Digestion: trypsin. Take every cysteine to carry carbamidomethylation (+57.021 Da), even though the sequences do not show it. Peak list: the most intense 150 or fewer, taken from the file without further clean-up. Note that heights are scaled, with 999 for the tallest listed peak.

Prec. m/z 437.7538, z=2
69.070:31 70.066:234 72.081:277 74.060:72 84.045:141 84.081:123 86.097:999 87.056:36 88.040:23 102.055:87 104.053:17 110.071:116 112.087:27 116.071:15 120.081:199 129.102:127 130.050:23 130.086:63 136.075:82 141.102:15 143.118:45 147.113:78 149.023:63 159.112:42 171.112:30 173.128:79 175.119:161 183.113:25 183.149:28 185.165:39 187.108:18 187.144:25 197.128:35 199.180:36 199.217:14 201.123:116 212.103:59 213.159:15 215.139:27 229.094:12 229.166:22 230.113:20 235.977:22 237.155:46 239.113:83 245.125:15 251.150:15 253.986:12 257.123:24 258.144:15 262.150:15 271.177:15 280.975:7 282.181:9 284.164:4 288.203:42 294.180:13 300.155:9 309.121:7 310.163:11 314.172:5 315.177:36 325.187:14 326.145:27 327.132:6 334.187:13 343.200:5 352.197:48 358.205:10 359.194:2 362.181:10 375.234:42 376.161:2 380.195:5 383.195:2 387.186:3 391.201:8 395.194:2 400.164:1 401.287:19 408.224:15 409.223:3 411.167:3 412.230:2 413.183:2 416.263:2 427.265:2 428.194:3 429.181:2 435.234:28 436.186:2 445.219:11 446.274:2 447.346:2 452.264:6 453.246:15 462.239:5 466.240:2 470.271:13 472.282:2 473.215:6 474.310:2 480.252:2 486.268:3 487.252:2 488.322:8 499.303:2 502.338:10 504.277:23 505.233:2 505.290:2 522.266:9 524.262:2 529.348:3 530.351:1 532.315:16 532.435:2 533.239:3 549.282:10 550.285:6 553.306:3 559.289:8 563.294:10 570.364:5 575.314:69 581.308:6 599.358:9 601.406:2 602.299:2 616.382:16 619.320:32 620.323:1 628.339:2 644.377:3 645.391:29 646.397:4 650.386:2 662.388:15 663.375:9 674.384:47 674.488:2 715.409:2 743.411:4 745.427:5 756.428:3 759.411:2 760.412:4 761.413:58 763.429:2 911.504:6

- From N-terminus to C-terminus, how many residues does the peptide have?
  8 residues.

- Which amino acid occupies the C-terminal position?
  R = arginine.

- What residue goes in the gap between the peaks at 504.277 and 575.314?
  The residue mass of alanine (A) is 71.037, which matches the gap of 71.037.

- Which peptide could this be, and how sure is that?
  - ISVAELSR, firm, 99%

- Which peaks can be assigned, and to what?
  Imm-V at 72.081; Imm-E-H2O at 84.045; Imm-L/I at 86.097; Imm-E at 102.055; Imm-R-NH3 at 112.087; internal-VA-CO at 143.118; internal-SV-CO at 159.112; internal-VA at 171.112; a2+ at 173.128; y1+ at 175.119; b2-H2O+ at 183.113; internal-SV at 187.108; b2+ at 201.123; y2-NH3+ at 245.125; internal-SVA at 258.144; y2+ at 262.150; b3-H2O+ at 282.181; internal-VAE at 300.155; internal-AEL at 314.172; y3-NH3+ at 358.205; y3+ at 375.234; internal-SVAE at 387.186; y4-H2O+ at 486.268; y4-NH3+ at 487.252; y4+ at 504.277; y5+ at 575.314; y6+ at 674.384; y7+ at 761.413

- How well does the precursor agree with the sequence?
  The mass error is +1.2 ppm, as the calculated m/z is 437.7533.

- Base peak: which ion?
  The peak at m/z 86.097 is the ion Imm-L/I, which here means the immonium ion of leucine or isoleucine.

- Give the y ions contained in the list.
  y1, y2, y3, y4, y5, y6 and y7.